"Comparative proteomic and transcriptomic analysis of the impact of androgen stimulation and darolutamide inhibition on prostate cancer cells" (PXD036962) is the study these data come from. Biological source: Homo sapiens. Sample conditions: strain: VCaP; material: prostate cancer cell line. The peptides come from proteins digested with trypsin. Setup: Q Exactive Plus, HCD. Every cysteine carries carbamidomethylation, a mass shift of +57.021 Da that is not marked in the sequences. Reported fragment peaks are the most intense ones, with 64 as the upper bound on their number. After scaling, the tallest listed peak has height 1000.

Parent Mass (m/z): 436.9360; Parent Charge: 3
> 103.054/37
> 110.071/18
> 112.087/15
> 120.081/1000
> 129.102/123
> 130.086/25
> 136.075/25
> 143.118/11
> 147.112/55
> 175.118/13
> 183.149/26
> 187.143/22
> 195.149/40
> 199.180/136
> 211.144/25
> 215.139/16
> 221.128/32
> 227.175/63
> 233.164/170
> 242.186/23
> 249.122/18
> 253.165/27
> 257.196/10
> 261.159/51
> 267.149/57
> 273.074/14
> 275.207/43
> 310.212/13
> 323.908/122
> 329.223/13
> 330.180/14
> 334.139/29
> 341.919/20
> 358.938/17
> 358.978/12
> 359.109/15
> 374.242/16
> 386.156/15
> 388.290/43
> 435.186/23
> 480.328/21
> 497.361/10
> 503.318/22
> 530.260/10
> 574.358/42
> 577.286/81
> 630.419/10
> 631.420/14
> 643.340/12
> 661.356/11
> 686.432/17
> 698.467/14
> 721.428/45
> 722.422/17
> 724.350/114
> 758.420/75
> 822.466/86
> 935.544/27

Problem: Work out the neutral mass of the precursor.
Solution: 1307.786 Da, which is the difference m/z − 1.00728 multiplied by 3.

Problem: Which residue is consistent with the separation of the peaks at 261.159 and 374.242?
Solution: The separation is 113.083, consistent with leucine or isoleucine (L/I) at residue mass 113.084.

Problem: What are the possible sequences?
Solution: {"FLLLTFADLKK": "almost certain"}

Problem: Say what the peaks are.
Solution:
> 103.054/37 [unknown]
> 110.071/18 [unknown]
> 112.087/15 [unknown]
> 120.081/1000 [imm(F)]
> 129.102/123 [y1-H2O]
> 130.086/25 [y1-NH3]
> 136.075/25 [unknown]
> 143.118/11 [unknown]
> 147.112/55 [y1]
> 175.118/13 [unknown]
> 183.149/26 [unknown]
> 187.143/22 [internal LT-CO]
> 195.149/40 [unknown]
> 199.180/136 [internal LL-CO]
> 211.144/25 [unknown]
> 215.139/16 [internal LT]
> 221.128/32 [internal TF-CO]
> 227.175/63 [internal LL]
> 233.164/170 [a2]
> 242.186/23 [internal LK]
> 249.122/18 [internal TF]
> 253.165/27 [unknown]
> 257.196/10 [y2-H2O]
> 261.159/51 [b2]
> 267.149/57 [unknown]
> 273.074/14 [unknown]
> 275.207/43 [y2]
> 310.212/13 [unknown]
> 323.908/122 [unknown]
> 329.223/13 [unknown]
> 330.180/14 [unknown]
> 334.139/29 [internal FAD]
> 341.919/20 [unknown]
> 358.938/17 [unknown]
> 358.978/12 [unknown]
> 359.109/15 [unknown]
> 374.242/16 [b3]
> 386.156/15 [unknown]
> 388.290/43 [y3]
> 435.186/23 [internal TFAD]
> 480.328/21 [unknown]
> 497.361/10 [unknown]
> 503.318/22 [y4]
> 530.260/10 [unknown]
> 574.358/42 [y5]
> 577.286/81 [unknown]
> 630.419/10 [unknown]
> 631.420/14 [unknown]
> 643.340/12 [unknown]
> 661.356/11 [unknown]
> 686.432/17 [unknown]
> 698.467/14 [unknown]
> 721.428/45 [y6]
> 722.422/17 [unknown]
> 724.350/114 [unknown]
> 758.420/75 [unknown]
> 822.466/86 [y7]
> 935.544/27 [unknown]

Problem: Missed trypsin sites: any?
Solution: 1 altogether: after K10.

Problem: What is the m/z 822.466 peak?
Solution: m/z 822.466 is y7: the last 7 residues (TFADLKK), charge 1+.

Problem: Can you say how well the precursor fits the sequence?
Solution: The calculated m/z is 436.9357, so the error is +0.7 ppm.

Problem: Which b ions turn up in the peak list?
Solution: b2 and b3.